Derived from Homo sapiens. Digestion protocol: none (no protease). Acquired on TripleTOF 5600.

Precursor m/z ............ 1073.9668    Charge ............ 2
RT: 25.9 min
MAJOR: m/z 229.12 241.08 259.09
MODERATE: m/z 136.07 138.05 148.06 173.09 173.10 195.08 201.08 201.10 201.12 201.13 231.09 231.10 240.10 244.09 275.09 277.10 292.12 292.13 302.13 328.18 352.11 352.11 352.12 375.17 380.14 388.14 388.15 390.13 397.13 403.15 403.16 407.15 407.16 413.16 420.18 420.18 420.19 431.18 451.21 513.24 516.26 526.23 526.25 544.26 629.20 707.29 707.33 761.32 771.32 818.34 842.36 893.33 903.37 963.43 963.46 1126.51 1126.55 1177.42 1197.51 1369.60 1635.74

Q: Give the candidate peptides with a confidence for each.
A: DLVSEYQQYQDATAEEEE, probability 99%

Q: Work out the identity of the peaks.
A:
y1+ +E 148.06
y2+ +E 277.10
y6+ 707.29
y8+ +DA 893.33
b2+ +DL 229.12
b3+ +V 328.18
b5+ +SE 544.26
b6+ +Y 707.33
b8+ +QQ 963.43
b9+ +Y 1126.51
b11+ +QD 1369.60
y2-H2O+ 259.09
y3-H2O+ 388.14
b5-H2O+ 526.25
b7-NH3+ 818.34
a2+ 201.13
a5+ 516.26
int TAE 302.13
int SEY 380.14
int YQD 407.16
int YQQ 420.18
int TAEE 431.18
Imm-Y 136.07